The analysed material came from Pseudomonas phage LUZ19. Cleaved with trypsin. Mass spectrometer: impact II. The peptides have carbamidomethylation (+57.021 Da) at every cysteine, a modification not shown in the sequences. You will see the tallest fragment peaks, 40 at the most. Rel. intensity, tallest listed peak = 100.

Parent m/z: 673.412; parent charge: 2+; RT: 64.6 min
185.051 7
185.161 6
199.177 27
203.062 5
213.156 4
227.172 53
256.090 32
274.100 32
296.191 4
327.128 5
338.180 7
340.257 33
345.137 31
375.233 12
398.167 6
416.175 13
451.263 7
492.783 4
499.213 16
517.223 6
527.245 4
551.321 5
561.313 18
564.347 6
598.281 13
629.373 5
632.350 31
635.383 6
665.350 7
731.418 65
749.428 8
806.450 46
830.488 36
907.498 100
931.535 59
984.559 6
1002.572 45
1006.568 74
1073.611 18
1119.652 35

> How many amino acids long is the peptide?
Residue count: 12.

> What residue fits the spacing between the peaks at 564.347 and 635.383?
The gap is 71.036, which matches alanine (A), residue mass 71.037.

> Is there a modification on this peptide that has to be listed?
No reportable modification.

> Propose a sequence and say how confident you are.
LLIVTGNALLYR
Assignment confidence: confident, 99%

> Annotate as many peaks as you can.
a2 199.177, b2 227.172, y2 338.180, b3 340.257, y3 451.263, y10-H2O++ 551.321, y4 564.347, y5 635.383, y6 749.428, y7 806.450, y8 907.498, y9 1006.568, y10 1119.652
Further peaks fit a co-eluting peptide: DSAAATVVAWSLR [z=2] - b3 274.100, b4 345.137, y3 375.233, b5 416.175, b6 517.223, y4 561.313, y5 632.350, y6 731.418, y7 830.488, y8 931.535, y9 1002.572, y10 1073.611